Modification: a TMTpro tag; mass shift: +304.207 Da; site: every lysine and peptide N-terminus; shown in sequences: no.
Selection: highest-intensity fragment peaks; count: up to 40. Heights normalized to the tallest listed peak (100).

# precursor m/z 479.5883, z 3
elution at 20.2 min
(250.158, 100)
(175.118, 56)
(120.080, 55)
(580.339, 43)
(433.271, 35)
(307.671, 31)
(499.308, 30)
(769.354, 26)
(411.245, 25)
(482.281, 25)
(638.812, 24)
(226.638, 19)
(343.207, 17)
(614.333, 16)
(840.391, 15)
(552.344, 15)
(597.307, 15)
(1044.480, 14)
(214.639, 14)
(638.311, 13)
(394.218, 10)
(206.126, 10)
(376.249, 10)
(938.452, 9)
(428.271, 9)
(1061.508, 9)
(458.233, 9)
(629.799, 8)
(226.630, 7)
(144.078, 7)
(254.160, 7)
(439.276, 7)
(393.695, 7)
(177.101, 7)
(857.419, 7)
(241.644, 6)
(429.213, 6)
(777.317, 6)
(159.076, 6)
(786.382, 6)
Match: AGFYFDGISR
P(correct): 0.90
Bond coverage: 4 of 9
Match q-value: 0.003
From protein: Fibulin-1 (Fbln1, Q08879)
Observed mass: 1435.743 Da
Matched peaks:
imm(F) 120.080
y1 175.118
b1 376.249
y7^2+ 429.213
b2 433.271
a3 552.344
b3 580.339
y7-NH3 840.391
y7 857.419
y9 1061.508

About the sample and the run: The origin of the sample is Mus musculus. Sample details: material: tibialis anterior muscle; fraction: 54. Proteins were digested with trypsin. The mass spectrometer used was Orbitrap Exploris 480, with HCD as the fragmentation method.